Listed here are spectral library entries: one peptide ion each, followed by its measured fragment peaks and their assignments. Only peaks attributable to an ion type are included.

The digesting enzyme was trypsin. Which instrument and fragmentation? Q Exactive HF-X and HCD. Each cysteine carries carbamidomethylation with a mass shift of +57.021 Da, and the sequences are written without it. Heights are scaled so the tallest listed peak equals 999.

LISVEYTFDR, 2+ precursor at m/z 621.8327
199.183 999 [a2],
1016.482 968 [y8],
120.083 627 [imm F],
830.378 315 [y6],
227.179 294 [b2],
175.121 287 [y1],
701.334 242 [y5],
296.201 141 [b3-H2O],
929.449 123 [y7],
538.267 84 [y4],
314.214 79 [b3],
136.078 77 [imm Y],
102.057 55 [imm E]
Certainty: 99%

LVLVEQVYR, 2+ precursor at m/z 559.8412
185.167 999 [a2],
906.517 877 [y7],
213.163 743 [b2],
694.361 530 [y5],
793.431 462 [y6],
175.122 194 [y1],
565.319 153 [y4],
326.248 140 [b3],
357.181 105 [VEQ internal],
136.077 104 [imm Y],
338.186 87 [y2],
102.057 72 [imm E],
1005.591 70 [y8]
Certainty: 99%

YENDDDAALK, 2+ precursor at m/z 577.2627
136.078 999 [imm Y],
265.122 559 [a2],
861.406 387 [y8],
293.117 198 [b2],
147.115 180 [y1],
129.104 138 [y1-H2O],
990.452 131 [y9],
130.088 103 [y1-NH3],
632.334 87 [y6],
402.277 83 [y4],
747.363 82 [y7],
260.200 77 [y2],
331.238 59 [y3],
517.306 59 [y5],
844.383 54 [y8-NH3],
972.437 51 [y9-H2O],
102.057 36 [imm E],
230.079 17 [ND internal]
Certainty: 99%

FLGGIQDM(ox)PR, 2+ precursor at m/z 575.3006
120.083 999 [imm F],
233.168 773 [a2],
889.432 599 [y8],
825.432 481 [y8-CH4SO],
662.301 243 [y5],
261.162 207 [b2],
375.205 155 [b4],
534.240 102 [y4],
598.302 88 [y5-CH4SO],
272.176 82 [y2],
832.407 80 [y7],
419.213 63 [y3],
768.412 56 [y7-CH4SO],
228.138 56 [LGG internal],
355.214 42 [y3-CH4SO],
1002.523 40 [y9],
775.385 38 [y6],
318.184 35 [b3],
347.214 32 [a4],
143.120 28 [LG-CO internal],
255.148 27 [y2-NH3],
171.115 26 [LG internal],
470.242 22 [y4-CH4SO],
711.384 21 [y6-CH4SO],
445.216 18 [y8++],
331.655 18 [y5++],
322.649 17 [y5-H2O++],
938.516 17 [y9-CH4SO],
501.763 16 [y9++],
323.142 15 [y5-NH3++],
872.413 15 [y8-NH3]
Certainty: 99%

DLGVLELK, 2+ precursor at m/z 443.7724
201.126 999 [a2],
658.422 483 [y6],
260.200 141 [y2],
229.121 132 [b2],
502.330 127 [y4],
399.229 93 [GVLE internal],
286.144 86 [b3],
243.137 74 [LE internal],
129.104 74 [y1-H2O],
371.234 60 [y3-H2O],
213.163 56 [VL internal],
147.115 55 [y1],
270.185 48 [LGV internal],
389.244 43 [y3],
601.400 41 [y5],
185.168 27 [VL-CO internal],
484.319 24 [y4-H2O],
130.088 20 [y1-NH3],
242.190 18 [y2-H2O],
356.222 17 [LEL internal],
215.141 17 [LE-CO internal],
157.099 10 [GV internal]
Certainty: 99%

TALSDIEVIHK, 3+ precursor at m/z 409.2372
145.099 999 [a2],
173.095 486 [b2],
284.175 426 [y2],
625.376 339 [y5],
608.350 336 [y5-NH3],
940.523 332 [y8],
496.331 226 [y4],
316.154 200 [LSD internal],
853.489 197 [y7],
110.073 185 [imm H],
397.262 183 [y3],
147.115 171 [y1],
266.165 162 [y2-H2O],
738.461 155 [y6],
102.057 142 [imm E],
470.765 137 [y8++],
129.104 112 [y1-H2O],
607.366 108 [y5-H2O],
298.144 103 [LSD-H2O internal],
130.088 88 [y1-NH3],
470.230 87 [b5-H2O],
488.240 85 [b5],
350.224 81 [VIH internal],
286.180 71 [b3],
369.734 69 [y6++],
304.187 64 [y5-H2O++],
527.308 64 [y9++],
479.268 58 [EVIH internal]
Certainty: 99%